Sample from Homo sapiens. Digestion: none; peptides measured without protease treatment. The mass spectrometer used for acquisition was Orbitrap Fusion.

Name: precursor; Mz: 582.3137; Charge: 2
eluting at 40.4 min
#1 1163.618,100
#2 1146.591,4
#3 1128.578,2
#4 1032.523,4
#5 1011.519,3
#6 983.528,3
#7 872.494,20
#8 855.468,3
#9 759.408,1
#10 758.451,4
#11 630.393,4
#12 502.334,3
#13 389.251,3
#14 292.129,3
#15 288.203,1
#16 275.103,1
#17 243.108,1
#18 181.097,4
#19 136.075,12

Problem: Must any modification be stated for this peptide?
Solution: Nope.

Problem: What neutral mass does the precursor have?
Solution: The m/z less the proton mass (1.00728), all multiplied by 2, is 1162.613 Da.

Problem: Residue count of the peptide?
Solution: It contains 9 residues.

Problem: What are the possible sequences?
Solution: YQNQQITRL 0.99

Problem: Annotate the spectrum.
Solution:
288.203  y2
389.251  y3
502.334  y4
630.393  y5
758.451  y6
872.494  y7
292.129  b2
1032.523  b8
855.468  y7-NH3
983.528  y8-NH3
275.103  b2-NH3
1163.618  p
136.075  immonium Y

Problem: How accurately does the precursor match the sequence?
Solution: Against the calculated m/z of 582.3120, the error is +2.9 ppm.

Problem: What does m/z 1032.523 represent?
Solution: Identity of m/z 1032.523: b8 - the first 8 residues (YQNQQITR), charge 1+.

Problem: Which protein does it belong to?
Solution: T-box transcription factor TBX15 (TBX15, Q96SF7), residues 283 to 291; it is shared, with other genes numbering 1.